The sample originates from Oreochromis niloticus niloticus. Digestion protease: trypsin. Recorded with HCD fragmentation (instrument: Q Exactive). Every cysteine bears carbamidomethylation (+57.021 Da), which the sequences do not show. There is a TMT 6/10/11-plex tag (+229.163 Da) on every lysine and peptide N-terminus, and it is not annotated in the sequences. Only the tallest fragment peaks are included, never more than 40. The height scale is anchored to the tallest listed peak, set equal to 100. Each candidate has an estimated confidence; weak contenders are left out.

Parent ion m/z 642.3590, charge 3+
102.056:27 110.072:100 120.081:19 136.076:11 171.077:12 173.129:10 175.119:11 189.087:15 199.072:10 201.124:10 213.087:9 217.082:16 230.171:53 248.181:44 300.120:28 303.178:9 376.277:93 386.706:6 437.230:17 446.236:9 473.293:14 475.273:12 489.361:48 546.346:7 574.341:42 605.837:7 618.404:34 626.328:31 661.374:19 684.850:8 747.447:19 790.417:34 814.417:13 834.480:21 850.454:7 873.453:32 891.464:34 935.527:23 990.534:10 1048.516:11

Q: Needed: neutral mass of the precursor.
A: 1924.055 Da, which is the difference m/z − 1.00728 multiplied by 3.

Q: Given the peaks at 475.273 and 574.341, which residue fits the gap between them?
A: A gap of 99.068 fits valine (V), residue mass 99.068.

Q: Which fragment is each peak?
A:
mz,ion
102.056,Imm-E
171.077,TS-H2O internal
173.129,TV-CO internal
189.087,TS internal
199.072,SE-H2O internal
201.124,TV internal
217.082,SE internal
230.171,intact tag
376.277,y1
475.273,b3
489.361,y2
546.346,a4
574.341,b4
618.404,y3
661.374,b5
747.447,y4
790.417,b6
834.480,y5
873.453,b7-H2O
891.464,b7
935.527,y6
990.534,b8

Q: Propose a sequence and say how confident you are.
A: STGVSETVTSEELK
Probability: 90%